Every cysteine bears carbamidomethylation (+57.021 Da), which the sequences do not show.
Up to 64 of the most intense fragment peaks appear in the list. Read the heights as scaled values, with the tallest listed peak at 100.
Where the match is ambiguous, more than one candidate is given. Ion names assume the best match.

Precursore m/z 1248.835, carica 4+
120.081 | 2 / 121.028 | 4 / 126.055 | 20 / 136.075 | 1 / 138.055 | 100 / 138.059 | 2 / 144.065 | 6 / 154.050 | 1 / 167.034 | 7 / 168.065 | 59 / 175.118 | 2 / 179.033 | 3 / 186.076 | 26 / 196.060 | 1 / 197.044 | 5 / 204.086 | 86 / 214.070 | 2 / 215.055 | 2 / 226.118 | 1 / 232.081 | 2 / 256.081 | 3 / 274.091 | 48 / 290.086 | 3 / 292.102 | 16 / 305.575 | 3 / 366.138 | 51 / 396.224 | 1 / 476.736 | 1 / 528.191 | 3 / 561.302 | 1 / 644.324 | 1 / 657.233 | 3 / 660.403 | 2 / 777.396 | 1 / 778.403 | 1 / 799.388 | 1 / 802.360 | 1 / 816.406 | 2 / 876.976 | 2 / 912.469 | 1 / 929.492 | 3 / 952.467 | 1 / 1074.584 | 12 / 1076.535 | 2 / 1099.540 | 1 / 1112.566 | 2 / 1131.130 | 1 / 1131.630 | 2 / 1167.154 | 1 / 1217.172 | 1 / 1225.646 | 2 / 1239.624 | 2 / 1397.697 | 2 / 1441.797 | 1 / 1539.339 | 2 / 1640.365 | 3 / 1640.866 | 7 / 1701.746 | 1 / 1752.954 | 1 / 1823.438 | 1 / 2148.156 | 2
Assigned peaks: none
Ranking: unidentified
Precursor neutral mass: 4991.311 Da

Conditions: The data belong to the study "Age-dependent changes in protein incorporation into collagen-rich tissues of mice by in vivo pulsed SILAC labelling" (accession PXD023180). The sample material stems from Mus musculus. The enzyme used for digestion was trypsin. The peptide ions were fragmented by HCD.